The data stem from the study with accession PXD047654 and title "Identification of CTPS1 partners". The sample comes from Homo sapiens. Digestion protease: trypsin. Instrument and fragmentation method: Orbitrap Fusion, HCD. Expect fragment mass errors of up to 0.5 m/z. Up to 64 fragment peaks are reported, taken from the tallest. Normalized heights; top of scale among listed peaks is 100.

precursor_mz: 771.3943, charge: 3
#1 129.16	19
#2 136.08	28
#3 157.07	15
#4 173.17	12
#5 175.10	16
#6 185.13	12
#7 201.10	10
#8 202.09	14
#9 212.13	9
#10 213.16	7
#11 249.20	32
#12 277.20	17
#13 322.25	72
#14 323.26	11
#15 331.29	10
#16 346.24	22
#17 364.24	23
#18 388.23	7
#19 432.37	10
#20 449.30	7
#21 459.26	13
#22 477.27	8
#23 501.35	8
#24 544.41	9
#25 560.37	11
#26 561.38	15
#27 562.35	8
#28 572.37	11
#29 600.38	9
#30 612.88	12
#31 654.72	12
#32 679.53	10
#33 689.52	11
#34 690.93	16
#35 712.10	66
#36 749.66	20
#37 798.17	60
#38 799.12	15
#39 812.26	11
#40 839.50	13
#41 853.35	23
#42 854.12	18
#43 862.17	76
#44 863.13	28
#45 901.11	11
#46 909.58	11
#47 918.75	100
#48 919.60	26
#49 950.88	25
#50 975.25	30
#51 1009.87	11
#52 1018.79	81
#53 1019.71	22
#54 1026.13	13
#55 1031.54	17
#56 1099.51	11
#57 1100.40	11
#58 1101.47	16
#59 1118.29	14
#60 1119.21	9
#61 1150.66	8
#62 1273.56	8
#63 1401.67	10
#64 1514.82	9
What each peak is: 175.10: y1 +R, 322.25: y2 +F, 712.10: y11(2+), 798.17: y13(2+) +GD, 862.17: y14(2+) +Q, 918.75: y15(2+) +L, 612.88: y15(3+), 975.25: y16(2+) +I, 1018.79: y17(2+) +S, 679.53: y17(3+), 277.20: b2 +LY, 364.24: b3 +S, 477.27: b4 +I, 388.23: b7(2+) +LQG, 157.07: y1-18, 909.58: y15-18(2+), 346.24: b3-18, 459.26: b4-18, 572.37: b5-18, 249.20: a2, 449.30: a4, 136.08: immonium Y
Interpretation: LYSILQGDSPTKWRTEDFR
Certainty: 99%
Alternative assignments: nothing close
Elemental formula: C104H158N28O32 | Precursor mass error: +0.6 ppm | Bonds covered: 9 of 18 | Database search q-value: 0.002 | Protein match: U2 snRNP-associated SURP motif-containing protein (U2SURP, O15042) | Residues: 477-495 | Observed mass: 2311.161 Da